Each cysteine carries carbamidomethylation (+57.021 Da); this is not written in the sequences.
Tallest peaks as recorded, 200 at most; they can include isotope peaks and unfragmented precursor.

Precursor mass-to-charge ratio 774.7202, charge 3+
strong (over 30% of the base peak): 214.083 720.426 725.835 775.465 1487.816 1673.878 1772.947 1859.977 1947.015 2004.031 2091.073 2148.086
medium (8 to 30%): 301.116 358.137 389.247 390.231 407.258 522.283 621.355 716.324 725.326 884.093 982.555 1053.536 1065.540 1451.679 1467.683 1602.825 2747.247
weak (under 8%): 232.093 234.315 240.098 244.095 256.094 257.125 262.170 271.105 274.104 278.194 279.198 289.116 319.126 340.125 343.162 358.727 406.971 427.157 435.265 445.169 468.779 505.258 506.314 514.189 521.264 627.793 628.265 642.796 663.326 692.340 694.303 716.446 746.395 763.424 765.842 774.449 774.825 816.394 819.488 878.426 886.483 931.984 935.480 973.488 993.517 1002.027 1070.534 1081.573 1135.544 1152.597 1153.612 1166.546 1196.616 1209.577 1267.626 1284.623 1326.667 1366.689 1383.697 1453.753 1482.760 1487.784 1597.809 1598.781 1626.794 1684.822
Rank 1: SSGSGSSVADER[Label:13C(6)]VDYVVVDQQK[Label:2H(4)]
Estimated probability: 99%
Mods: a heavy SILAC label on R12 and a SILAC label on K22
Chemical formula: C89[13C]6H150[2H]4N28O39
Precursor mass error: +0.3 ppm
Matched intensity: 66%
Bonds covered: 16 of 21
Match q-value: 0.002
Source protein: GRB2-associated-binding protein 1 (GAB1, Q13480)
Residues: 645-666
Organism: Homo sapiens
Precursor neutral mass: 2321.139 Da
Residues whose order the peaks leave open: E11-D14, Q21-K22
Assigned peaks: b3-H2O (214.08), b3 (232.09), internal DQ (244.10), internal QQ (257.13), y2-NH3 (262.17), y2 (279.20), internal SGSG (289.12), b4-H2O (301.12), b4 (319.13), internal VDQ (343.16), b5-H2O (358.14), y3-H2O (389.25), y3-NH3 (390.23), y3 (407.26), b6-H2O (445.17), y4-NH3 (505.26), y4 (522.28), y5 (621.36), y6 (720.43), y7 (819.49), y8 (982.56), y18-H2O^2 (993.52), y20-H2O^2 (1065.54), y12 (1487.82), y13 (1602.83), y14 (1673.88), y15 (1772.95), y16 (1859.98), y17 (1947.02), y18 (2004.03), y19 (2091.07), y20 (2148.09)

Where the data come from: Organism of origin: Homo sapiens. Digestion of the proteins employed trypsin. These spectra were measured on Q Exactive HF-X. Note that fragments of known charge are reported as if singly charged.